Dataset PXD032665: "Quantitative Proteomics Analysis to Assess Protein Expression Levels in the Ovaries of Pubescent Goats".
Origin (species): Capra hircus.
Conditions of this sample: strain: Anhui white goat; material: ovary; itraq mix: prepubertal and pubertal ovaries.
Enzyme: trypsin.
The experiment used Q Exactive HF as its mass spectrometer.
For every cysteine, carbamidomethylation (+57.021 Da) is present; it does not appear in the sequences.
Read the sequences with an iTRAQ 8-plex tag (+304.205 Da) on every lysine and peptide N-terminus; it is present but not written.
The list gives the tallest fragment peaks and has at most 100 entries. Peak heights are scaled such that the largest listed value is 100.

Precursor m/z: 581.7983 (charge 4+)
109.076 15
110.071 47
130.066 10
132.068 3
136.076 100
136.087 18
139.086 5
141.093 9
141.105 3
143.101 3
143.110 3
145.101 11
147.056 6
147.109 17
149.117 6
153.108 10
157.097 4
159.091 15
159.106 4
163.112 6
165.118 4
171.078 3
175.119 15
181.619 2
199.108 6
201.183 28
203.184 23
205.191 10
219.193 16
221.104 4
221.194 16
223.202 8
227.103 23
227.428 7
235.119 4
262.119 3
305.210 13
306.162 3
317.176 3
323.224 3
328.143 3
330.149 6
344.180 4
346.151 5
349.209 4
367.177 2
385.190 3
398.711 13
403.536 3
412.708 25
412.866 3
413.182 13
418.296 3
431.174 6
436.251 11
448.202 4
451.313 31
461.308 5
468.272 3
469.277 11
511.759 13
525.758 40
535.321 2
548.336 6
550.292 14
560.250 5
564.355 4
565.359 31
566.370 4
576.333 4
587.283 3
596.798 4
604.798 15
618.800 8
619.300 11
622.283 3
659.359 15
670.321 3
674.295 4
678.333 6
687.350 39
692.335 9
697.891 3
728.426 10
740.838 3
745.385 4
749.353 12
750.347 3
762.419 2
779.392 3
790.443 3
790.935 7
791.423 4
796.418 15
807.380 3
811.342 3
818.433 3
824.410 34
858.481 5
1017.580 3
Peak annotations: {"451.313": "y1", "565.359": "y2", "728.426": "y3", "436.251": "b1", "550.292": "b2", "687.350": "b3", "344.180": "b3^2", "824.410": "b4", "412.708": "b4^2", "525.758": "b6^2", "618.800": "b7^2", "412.866": "b7^3", "692.335": "b8^2", "749.353": "b9^2", "587.283": "b11^3", "548.336": "y2-NH3", "670.321": "b3-NH3", "807.380": "b4-NH3", "740.838": "b9-NH3^2", "659.359": "a3", "796.418": "a4", "199.108": "internal-PE-CO", "227.103": "internal-PE", "235.119": "internal-HP", "262.119": "internal-FN", "413.182": "internal-PEW", "560.250": "internal-PEWF", "674.295": "internal-PEWFN", "110.071": "Imm-H", "136.076": "Imm-Y", "159.091": "Imm-W", "305.210": "intact tag", "619.300": "b7^2+i"}
First choice: MNHHPEWFNVYNK [high]
PTMs: only the fixed ones
Formula: C93[13C]14H154N28[15N]2O26S
Monoisotopic mass: 2323.1782 Da
Matched intensity: 56%
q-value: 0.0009
Observed mass: 2323.164 Da
Order not shown by the fragments: P5-E6